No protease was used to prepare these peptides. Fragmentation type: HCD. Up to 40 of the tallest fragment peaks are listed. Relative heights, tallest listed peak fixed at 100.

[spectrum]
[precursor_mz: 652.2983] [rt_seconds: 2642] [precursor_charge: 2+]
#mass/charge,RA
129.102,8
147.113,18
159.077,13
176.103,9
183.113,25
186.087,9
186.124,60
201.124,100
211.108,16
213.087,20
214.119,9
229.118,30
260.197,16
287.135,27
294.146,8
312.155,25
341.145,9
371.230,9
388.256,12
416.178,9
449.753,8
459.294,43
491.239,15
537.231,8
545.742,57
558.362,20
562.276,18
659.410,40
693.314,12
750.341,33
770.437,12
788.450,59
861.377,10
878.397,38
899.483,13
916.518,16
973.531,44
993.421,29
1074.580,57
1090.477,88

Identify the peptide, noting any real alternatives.
NVPDQGMAGMQR - very high

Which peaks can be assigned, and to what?
- y4, 491.239
- y5, 562.276
- y6, 693.314
- y7, 750.341
- y8, 878.397
- y9, 993.421
- y10, 1090.477
- y10²⁺, 545.742
- b2, 214.119
- y8-NH3, 861.377
- b3-NH3, 294.146
- b5-NH3, 537.231
- a2, 186.124
- internal VPD, 312.155
- internal PDQ, 341.145

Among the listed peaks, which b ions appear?
b2.